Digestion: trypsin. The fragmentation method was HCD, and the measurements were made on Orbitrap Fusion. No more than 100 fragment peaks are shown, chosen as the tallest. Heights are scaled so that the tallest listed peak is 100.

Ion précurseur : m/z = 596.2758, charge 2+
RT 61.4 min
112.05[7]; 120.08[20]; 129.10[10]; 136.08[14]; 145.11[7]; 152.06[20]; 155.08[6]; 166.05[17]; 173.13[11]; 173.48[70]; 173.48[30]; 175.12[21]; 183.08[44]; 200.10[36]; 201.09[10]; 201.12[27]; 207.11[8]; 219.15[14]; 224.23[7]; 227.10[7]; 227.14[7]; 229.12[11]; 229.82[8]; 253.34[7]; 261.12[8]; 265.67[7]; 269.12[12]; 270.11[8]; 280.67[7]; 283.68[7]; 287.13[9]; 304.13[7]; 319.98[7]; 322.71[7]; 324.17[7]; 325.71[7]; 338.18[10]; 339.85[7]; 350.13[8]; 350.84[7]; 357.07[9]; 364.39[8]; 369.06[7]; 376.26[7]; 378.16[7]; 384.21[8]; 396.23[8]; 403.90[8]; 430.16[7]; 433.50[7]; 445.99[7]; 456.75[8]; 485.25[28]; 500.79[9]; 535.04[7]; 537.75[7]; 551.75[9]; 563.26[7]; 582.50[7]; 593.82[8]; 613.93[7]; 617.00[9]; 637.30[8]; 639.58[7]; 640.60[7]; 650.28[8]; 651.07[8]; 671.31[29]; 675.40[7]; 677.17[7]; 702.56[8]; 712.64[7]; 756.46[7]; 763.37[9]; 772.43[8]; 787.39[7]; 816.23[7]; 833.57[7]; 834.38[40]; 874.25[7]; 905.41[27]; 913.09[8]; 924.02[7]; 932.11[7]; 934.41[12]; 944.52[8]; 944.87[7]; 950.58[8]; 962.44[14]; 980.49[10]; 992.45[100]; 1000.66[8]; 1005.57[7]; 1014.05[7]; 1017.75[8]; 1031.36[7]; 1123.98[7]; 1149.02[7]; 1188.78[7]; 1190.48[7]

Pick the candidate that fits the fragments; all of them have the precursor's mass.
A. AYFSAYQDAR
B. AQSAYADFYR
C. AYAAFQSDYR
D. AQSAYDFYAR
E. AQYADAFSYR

(B)

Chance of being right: 99%
Assigned peaks:
y8	992.45
b2-NH3	183.08
y6	834.38
b2	200.10
y5	671.31
y3	485.25
y7	905.41
y1	175.12
immonium F	120.08
immonium Y	136.08
b3-H2O	269.12
y2	338.18
y9-H2O++	551.75
b3	287.13
int. YAD	350.13
b3-NH3	270.11